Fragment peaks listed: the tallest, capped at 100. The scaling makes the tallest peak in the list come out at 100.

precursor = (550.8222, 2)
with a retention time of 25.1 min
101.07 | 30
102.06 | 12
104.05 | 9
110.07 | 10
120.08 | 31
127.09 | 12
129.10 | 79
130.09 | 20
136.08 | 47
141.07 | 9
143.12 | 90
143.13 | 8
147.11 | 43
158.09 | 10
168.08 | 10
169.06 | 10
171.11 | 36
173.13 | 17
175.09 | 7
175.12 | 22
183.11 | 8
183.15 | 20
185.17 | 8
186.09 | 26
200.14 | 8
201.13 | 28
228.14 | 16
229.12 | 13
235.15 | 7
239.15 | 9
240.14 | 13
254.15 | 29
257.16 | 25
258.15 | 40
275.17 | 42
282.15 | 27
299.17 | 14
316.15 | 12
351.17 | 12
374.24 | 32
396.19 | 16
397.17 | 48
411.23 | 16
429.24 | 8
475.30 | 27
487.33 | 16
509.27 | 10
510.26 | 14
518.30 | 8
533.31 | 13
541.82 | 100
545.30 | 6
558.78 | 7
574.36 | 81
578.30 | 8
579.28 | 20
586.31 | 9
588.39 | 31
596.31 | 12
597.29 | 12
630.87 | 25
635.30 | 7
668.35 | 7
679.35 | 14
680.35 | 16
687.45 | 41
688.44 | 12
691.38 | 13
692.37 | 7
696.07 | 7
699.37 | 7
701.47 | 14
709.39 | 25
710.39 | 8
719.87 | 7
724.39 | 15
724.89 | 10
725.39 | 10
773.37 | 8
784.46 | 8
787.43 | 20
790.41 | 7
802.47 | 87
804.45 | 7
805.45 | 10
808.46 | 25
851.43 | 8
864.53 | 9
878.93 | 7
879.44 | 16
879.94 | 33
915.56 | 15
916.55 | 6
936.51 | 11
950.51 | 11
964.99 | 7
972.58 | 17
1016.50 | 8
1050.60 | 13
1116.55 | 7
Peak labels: 101.07 [a1] | 129.10 [y1-H2O] | 130.09 [y1-NH3] | 143.12 [int. GI-CO] | 147.11 [y1] | 158.09 [a2] | 168.08 [b2-H2O] | 169.06 [b2-NH3] | 171.11 [int. GI] | 173.13 [int. LS-CO] | 183.11 [int. LS-H2O] | 186.09 [b2] | 200.14 [int. VQ-CO] | 201.13 [int. LS] | 228.14 [int. VQ] | 229.12 [int. ID] | 257.16 [y2-H2O] | 258.15 [y2-NH3] | 275.17 [y2] | 282.15 [b3-NH3] | 299.17 [b3] | 316.15 [int. DLS] | 374.24 [y3] | 396.19 [b4-H2O] | 429.24 [int. IDLS] | 487.33 [y4] | 509.27 [b5-H2O] | 510.26 [b5-NH3] | 541.82 [prec-H2O++] | 574.36 [y5] | 596.31 [b6-H2O] | 597.29 [b6-NH3] | 687.45 [y6] | 709.39 [b7-H2O] | 784.46 [y7-H2O] | 802.47 [y7] | 808.46 [b8-H2O] | 915.56 [y8] | 972.58 [y9]
Leading candidate: QGIDLSLVQK (very strong)
PTMs: none | Chemical formula: C48H85N13O16 | Calculated mass: 1099.6237 Da | Error: +5.6 ppm
Probable co-eluting peptide: KYVPLGEYLLTAKR (3+), giving 175.12 [y1] | 475.30 [y4] | 588.39 [y5] | 701.47 [y6] | 864.53 [y7] | 950.51 [b8] | 1050.60 [y9]

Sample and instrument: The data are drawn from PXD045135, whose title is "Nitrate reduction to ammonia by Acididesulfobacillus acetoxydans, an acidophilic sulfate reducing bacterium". Derived from Acididesulfobacillus acetoxydans. Conditions of this sample: strain: DSM 29876; material: cells; medium: anoxic basal medium with glycerol and yeast extract; time: mid-exponential phase; treatment: sulfate as electron acceptor (20 mM sulfate). Cleaved with trypsin. Tandem mass spectra were obtained on Orbitrap Exploris 480 by means of HCD fragmentation.